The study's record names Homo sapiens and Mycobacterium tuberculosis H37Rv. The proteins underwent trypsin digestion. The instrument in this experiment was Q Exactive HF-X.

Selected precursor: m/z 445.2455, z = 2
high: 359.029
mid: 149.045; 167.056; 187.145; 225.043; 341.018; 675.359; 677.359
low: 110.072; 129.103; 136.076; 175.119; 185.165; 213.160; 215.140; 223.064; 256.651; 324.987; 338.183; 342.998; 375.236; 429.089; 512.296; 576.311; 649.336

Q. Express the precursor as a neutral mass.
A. Neutral mass = 2 × (m/z − 1.00728) = 888.476 Da.

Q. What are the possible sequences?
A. TLYHTVR
Certainty: strong
Other candidates: none

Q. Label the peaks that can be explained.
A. 175.119 y1, 375.236 y3, 512.296 y4, 256.651 y4 2+, 675.359 y5, 338.183 y5 2+, 215.140 b2, 187.145 a2, 110.072 immonium H, 136.076 immonium Y

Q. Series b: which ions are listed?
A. b2.